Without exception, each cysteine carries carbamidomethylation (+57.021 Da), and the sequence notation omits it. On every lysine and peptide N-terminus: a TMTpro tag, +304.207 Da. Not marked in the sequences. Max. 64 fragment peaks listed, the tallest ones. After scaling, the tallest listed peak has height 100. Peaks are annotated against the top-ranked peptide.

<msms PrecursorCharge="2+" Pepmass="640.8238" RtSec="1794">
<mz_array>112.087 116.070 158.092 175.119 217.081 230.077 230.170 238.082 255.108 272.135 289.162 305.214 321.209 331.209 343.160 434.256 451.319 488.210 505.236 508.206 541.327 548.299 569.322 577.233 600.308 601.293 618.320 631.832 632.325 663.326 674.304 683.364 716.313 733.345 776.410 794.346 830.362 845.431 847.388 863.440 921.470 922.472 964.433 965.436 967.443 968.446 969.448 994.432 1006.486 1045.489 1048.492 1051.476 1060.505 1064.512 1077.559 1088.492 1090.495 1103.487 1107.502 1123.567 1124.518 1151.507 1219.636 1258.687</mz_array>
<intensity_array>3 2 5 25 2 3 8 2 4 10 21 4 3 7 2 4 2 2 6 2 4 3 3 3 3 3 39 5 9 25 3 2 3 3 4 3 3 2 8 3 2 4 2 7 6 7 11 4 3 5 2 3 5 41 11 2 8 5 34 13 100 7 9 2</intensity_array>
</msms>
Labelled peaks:
- 618.320: y5
- 175.119: y1
- 663.326: b3
- 289.162: y2
- 272.135: y2-NH3
- 847.388: y7
- 505.236: y4
- 158.092: y1-NH3
- 434.256: b1
- 776.410: b4
- 305.214: intact tag
- 716.313: y6-NH3
- 863.440: b5
- 112.087: imm. R-NH3
- 733.345: y6
- 548.299: b2
- 600.308: y5-H2O
- 830.362: y7-NH3
- 601.293: y5-NH3
- 343.160: int NDI
- 488.210: y4-NH3
- 845.431: b5-H2O
Putative peptide: ENDISENR (99%)
Molecular formula: C45[13C]7H86N14[15N]2O21
Intensity explained: 34%
Bonds covered: 7 of 7
Taxon: Mus musculus
Measured neutral mass: 1279.633 Da

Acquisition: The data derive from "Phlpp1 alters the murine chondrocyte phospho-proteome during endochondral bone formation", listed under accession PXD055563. The sample was taken from Mus musculus. The study asks whether the phosphatases Phlpp1 and Phlpp2 regulate endochondral ossification and how their loss changes chondrocyte signaling. Chondrocytes from wild type, Phlpp1-/-, Phlpp2-/- and Phlpp1/2 double knockout mice were profiled by TMTpro-multiplexed total and phospho-proteomics, alongside transcriptomics. The sample: material: chondrocytes; extract: total protein (unenriched); fraction: 03. Protein cleavage by trypsin. The instrument used was Orbitrap Fusion Lumos.